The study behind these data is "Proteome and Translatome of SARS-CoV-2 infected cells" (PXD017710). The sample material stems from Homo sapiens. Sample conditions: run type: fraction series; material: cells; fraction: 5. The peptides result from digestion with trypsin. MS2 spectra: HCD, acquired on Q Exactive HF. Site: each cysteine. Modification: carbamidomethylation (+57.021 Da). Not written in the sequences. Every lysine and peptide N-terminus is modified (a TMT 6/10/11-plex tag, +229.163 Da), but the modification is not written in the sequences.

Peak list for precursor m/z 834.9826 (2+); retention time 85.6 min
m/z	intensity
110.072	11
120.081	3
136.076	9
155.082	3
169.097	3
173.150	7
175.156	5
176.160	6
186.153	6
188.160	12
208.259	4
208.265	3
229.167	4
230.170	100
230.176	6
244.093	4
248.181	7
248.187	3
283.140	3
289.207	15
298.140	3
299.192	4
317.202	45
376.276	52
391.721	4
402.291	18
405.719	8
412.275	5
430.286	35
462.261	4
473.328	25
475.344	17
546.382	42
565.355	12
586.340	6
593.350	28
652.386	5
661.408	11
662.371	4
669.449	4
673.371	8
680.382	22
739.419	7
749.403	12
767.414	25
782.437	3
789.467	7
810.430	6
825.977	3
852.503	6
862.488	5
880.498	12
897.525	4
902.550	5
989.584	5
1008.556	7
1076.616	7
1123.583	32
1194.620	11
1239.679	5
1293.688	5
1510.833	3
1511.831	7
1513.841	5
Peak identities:
y1 +K	376.276
y2 +V	475.344
y3 +A	546.382
y4 +D	661.408
y5 +Q	789.467
y6 +L	902.550
y7 +S	989.584
y8 +S	1076.616
y9 +Y	1239.679
b1 +S	317.202
b2 +L	430.286
b3 +Y	593.350
b4 +S	680.382
b5 +S	767.414
b6 +L	880.498
b7 +Q	1008.556
b8 +D	1123.583
b9 +A	1194.620
b10 +V	1293.688
b2-H2O	412.275
b4-H2O	662.371
b5-H2O	749.403
b6-H2O	862.488
a1	289.207
a2	402.291
a3	565.355
a4	652.386
a5	739.419
a6	852.503
prec-H2O++	825.977
internal-QD	244.093
imm Y	136.076
intact tag	230.170
Peptide candidates:
1. SLYSSLQDAVK | confident
Cleavages seen: 10 of 10; Source protein: Annexin A9 (ANXA9, O76027); Residues: 319-329; Taxon: Homo sapiens; Observed mass: 1667.951 Da; Order taken from the database: none